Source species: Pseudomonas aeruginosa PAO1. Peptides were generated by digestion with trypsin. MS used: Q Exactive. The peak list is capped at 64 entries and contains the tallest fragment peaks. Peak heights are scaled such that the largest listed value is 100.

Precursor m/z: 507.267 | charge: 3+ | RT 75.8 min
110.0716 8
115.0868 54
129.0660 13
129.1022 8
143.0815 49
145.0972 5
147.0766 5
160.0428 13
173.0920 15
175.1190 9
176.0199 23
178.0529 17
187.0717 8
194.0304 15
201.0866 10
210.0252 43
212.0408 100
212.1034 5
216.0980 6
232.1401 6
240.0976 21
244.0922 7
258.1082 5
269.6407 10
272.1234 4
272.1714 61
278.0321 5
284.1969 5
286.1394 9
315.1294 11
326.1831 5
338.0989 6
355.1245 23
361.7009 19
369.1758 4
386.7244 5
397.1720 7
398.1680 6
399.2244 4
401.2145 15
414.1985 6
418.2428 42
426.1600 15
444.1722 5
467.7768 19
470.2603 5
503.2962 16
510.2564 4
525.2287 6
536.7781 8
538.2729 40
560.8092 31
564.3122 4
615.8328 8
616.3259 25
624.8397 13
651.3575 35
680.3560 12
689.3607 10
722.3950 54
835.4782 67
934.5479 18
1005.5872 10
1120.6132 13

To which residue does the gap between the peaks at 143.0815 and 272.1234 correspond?
Gap of 129.0419 observed, consistent with residue mass 129.0426 for glutamate (E).

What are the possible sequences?
AAEQDAVLALHEPR
Confidence in the match: high

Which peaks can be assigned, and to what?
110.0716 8 immonium H
115.0868 54 a2
129.0660 13 ?
129.1022 8 ?
143.0815 49 b2
145.0972 5 ?
147.0766 5 ?
160.0428 13 ?
173.0920 15 AE-CO internal
175.1190 9 y1
176.0199 23 ?
178.0529 17 ?
187.0717 8 DA internal
194.0304 15 ?
201.0866 10 AE internal
210.0252 43 ?
212.0408 100 ?
212.1034 5 ?
216.0980 6 QD-CO internal
232.1401 6 ?
240.0976 21 EQ-H2O internal
244.0922 7 QD internal
258.1082 5 EQ internal
269.6407 10 y4^2
272.1234 4 b3
272.1714 61 y2
278.0321 5 ?
284.1969 5 AVL internal
286.1394 9 DAV internal
315.1294 11 QDA internal
326.1831 5 y5^2
338.0989 6 ?
355.1245 23 ?
361.7009 19 y6^2
369.1758 4 ?
386.7244 5 ?
397.1720 7 ?
398.1680 6 ?
399.2244 4 DAVL internal
401.2145 15 y3
414.1985 6 QDAV internal
418.2428 42 y7^2
426.1600 15 ?
444.1722 5 AEQD internal
467.7768 19 y8^2
470.2603 5 ?
503.2962 16 y9^2
510.2564 4 ?
525.2287 6 ?
536.7781 8 ?
538.2729 40 y4
560.8092 31 y10^2
564.3122 4 ?
615.8328 8 y11-H2O^2
616.3259 25 y11-NH3^2
624.8397 13 y11^2
651.3575 35 y5
680.3560 12 y12-H2O^2
689.3607 10 y12^2
722.3950 54 y6
835.4782 67 y7
934.5479 18 y8
1005.5872 10 y9
1120.6132 13 y10

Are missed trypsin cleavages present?
The peptide contains none.

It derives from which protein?
Probable hemin degrading factor (PA4709, Q9HV89), residues 169 to 182.